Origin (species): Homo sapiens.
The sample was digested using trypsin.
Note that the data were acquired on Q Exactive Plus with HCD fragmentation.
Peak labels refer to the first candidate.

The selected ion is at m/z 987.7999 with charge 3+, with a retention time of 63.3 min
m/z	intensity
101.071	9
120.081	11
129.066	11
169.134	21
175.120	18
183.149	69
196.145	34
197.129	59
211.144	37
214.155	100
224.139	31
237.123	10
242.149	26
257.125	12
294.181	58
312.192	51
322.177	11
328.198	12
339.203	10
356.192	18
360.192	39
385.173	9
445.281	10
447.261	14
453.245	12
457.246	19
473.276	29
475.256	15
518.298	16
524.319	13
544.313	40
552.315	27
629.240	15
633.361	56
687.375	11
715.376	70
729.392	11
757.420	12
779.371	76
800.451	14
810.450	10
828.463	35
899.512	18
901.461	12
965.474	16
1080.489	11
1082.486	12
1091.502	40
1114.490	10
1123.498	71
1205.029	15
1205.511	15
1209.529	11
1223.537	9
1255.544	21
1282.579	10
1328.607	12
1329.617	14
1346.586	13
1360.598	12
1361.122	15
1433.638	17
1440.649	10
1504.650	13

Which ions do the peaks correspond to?
  175.120 y1
  779.371 y7
  965.474 y9
  1080.489 y10
  1209.529 y11
  1346.586 y12
  1433.638 y13
  1504.650 y14
  1123.498 y21^2+
  1205.029 y22^2+
  1255.544 y23^2+
  1360.598 y25^2+
  242.149 b2
  339.203 b3
  360.192 y3-NH3
  715.376 y7-CH4SO
  1328.607 y12-H2O
  1091.502 y21-CH4SO^2+
  1114.490 y21-H2O^2+
  224.139 b2-H2O
  322.177 b3-NH3
  101.071 a1
  214.155 a2
  294.181 internal-PIT-H2O
  312.192 internal-PIT
  385.173 internal-PSAE
  475.256 internal-PITY
  629.240 internal-PSAEED
  1329.617 y12-H2O iso1

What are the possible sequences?
QLPITYPSAEEDLASHEDSVPSAM(ox)TTR
Est. probability: 0.99

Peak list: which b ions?
b2 and b3.

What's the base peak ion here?
The identity of the m/z 214.155 peak is a2: the first 2 residues (QL), charge 1+, minus CO.